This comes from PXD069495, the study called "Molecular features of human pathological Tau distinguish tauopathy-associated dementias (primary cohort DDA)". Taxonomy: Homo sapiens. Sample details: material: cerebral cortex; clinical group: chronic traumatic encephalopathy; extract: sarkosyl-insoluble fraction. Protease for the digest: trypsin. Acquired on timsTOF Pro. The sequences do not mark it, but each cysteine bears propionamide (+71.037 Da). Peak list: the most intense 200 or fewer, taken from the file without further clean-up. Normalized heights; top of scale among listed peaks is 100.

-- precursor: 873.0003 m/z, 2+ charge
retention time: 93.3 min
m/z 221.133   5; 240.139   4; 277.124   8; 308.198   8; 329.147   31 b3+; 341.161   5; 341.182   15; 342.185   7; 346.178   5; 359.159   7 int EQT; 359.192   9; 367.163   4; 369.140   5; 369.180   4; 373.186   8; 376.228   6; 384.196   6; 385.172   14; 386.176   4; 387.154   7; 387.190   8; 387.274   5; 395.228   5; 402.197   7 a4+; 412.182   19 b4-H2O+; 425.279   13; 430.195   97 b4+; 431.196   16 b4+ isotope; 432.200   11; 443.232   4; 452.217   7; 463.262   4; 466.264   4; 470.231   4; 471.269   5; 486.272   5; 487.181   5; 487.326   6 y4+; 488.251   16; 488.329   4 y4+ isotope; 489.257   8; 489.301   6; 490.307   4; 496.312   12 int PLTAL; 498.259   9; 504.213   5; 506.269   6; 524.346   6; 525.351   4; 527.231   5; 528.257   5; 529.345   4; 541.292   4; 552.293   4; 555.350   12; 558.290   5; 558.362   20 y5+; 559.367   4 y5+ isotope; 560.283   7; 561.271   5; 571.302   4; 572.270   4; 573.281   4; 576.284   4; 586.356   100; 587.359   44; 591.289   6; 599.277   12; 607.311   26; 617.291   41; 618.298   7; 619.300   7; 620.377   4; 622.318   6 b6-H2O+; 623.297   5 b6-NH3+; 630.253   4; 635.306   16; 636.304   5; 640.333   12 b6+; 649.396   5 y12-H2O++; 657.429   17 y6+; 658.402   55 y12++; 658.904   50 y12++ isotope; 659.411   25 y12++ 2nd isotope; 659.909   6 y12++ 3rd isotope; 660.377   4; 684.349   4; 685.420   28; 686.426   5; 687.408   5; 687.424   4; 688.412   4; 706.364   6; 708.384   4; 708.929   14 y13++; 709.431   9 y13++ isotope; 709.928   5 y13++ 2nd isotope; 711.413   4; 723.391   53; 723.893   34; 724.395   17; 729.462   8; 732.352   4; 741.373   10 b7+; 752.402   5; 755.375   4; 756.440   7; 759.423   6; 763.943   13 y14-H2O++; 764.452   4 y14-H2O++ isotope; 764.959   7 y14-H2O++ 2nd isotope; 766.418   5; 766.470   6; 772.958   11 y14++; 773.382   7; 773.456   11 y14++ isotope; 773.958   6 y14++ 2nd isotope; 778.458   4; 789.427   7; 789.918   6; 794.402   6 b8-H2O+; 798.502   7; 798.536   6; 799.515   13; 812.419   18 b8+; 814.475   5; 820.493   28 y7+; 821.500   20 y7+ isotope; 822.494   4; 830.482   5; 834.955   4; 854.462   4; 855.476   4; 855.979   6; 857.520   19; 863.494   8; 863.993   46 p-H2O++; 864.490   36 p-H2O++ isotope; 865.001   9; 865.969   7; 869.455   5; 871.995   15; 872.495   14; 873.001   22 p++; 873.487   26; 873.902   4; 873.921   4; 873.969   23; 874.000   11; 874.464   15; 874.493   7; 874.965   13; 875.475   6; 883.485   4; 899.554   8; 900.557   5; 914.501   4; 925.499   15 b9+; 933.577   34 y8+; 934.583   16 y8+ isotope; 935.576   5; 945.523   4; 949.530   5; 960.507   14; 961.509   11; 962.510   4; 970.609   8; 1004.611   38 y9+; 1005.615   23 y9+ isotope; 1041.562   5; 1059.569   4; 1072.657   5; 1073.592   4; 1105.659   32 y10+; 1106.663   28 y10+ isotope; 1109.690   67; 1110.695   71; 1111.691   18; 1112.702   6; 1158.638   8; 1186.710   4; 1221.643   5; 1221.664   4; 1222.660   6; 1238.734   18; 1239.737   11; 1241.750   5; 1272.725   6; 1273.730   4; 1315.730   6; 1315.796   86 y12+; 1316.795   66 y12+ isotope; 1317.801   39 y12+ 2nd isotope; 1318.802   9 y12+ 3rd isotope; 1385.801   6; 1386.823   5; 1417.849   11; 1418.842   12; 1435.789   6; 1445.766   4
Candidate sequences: {"AEQTPLTALYVANLIK": "very strong"}
Mods: none | Elemental formula: C80H133N19O24 | Theoretical neutral mass: 1743.9771 Da | Precursor error: +5.1 ppm | Matched intensity: 42% | Source protein: Aldehyde dehydrogenase, mitochondrial (ALDH2, P05091) | Observed mass: 1743.986 Da | Termini: one end was not made by the enzyme | Stretches of unproven order: A1-E2, P5-L6, N13-K16